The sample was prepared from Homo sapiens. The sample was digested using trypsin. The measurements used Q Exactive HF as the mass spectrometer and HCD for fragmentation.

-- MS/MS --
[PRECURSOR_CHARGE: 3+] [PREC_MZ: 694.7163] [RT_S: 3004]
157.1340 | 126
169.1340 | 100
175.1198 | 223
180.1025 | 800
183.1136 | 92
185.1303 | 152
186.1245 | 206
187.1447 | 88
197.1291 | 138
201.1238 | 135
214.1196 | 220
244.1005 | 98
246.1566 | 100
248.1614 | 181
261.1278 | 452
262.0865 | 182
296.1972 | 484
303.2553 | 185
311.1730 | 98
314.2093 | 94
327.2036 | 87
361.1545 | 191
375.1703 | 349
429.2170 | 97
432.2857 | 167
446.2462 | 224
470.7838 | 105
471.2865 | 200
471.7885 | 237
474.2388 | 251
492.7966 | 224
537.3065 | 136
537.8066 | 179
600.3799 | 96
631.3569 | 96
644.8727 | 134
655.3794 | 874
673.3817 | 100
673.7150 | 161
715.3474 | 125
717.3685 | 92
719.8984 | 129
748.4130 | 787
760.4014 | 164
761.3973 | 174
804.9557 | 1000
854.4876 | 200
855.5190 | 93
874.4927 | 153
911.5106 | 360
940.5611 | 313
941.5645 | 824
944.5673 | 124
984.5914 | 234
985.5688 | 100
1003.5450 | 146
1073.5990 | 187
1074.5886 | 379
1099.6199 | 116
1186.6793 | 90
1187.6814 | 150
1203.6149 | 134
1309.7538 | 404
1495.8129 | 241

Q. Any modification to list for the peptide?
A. Yes. Modification entry: oxidation on M2 and propionylation on K16.

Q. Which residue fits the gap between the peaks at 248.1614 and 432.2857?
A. Gap: 184.1243 | Match: lysine (K) with propionylation | Residue mass: 184.1212

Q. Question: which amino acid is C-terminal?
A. Lysine, written K.

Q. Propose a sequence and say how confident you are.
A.
- IM[Oxidation]NVIGEPIDERGPIK[Propionyl]TK, probability 0.85
- none of these, probability 0.15

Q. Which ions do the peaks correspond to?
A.
| m/z | ion |
|---|---|
| 186.1245 | internal NV-CO |
| 197.1291 | b2-CH4SO |
| 214.1196 | internal NV |
| 248.1614 | y2 |
| 261.1278 | b2 |
| 262.0865 | internal M[Oxidation]N |
| 311.1730 | b3-CH4SO |
| 327.2036 | internal NVI |
| 361.1545 | internal M[Oxidation]NV |
| 375.1703 | b3 |
| 432.2857 | y3 |
| 446.2462 | a4 |
| 474.2388 | b4 |
| 492.7966 | y8++ |
| 655.3794 | y11++ |
| 673.3817 | parent-CH4SO+++ |
| 673.7150 | parent-CH4SO+++ 13C |
| 719.8984 | y12++ |
| 748.4130 | y13++ |
| 804.9557 | y14++ |
| 854.4876 | y15++ |
| 911.5106 | y16++ |
| 984.5914 | y8 |
| 1099.6199 | y9 |
| 1309.7538 | y11 |
| 1495.8129 | y13 |

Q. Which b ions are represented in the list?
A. b2, b3 and b4.

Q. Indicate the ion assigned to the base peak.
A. Peak at m/z 804.9557, assigned y14++: the last 14 residues (IGEPIDERGPIKTK), charge 2+.

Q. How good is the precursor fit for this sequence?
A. The m/z calculates to 694.7136, so the error is +3.8 ppm.

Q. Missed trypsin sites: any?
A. The chain stayed uncut after R12, which makes 1.